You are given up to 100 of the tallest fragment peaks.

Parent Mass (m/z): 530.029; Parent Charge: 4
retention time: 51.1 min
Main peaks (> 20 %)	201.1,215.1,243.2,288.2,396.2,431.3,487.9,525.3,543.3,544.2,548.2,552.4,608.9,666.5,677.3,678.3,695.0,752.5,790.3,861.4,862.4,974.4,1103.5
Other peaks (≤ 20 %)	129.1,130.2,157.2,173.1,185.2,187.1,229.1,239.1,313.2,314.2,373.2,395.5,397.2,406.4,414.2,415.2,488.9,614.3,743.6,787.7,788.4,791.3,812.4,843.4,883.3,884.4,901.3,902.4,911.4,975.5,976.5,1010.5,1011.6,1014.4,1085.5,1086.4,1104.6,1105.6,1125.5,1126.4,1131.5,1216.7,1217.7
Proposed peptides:
  KALTEAN(deam)GDIELAIENMRK	0.90
Elemental formula: C89H153N25O32S; Theoretical neutral mass: 2116.0834 Da; Intensity explained: 73%; Cleavages seen: 13 of 18; Measured neutral mass: 2116.087 Da
What each peak is:
  548.2 y4
  677.3 y5
  790.3 y6
  861.4 y7
  431.3 y7++
  974.4 y8
  487.9 y8++
  1103.5 y9
  552.4 y9++
  1216.7 y10
  608.9 y10++
  406.4 y10+++
  666.5 y11++
  695.0 y12++
  752.5 y13++
  787.7 y14++
  313.2 b3
  157.2 b3++
  414.2 b4
  543.3 b5
  614.3 b6
  901.3 b9
  1014.4 b10
  129.1 y1-H2O
  1085.5 y9-H2O
  396.2 b4-H2O
  525.3 b5-H2O
  883.3 b9-H2O
  1125.5 b11-H2O
  544.2 b5 13C
  678.3 y5 13C
  791.3 y6 13C
  862.4 y7 13C
  975.5 y8 13C
  1086.4 y9-H2O 13C
  1104.6 y9 13C
  1217.7 y10 13C

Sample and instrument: Cleaved with trypsin. Recorded with HCD fragmentation (instrument: Orbitrap Fusion). Fragment m/z values are accurate only to about 0.5.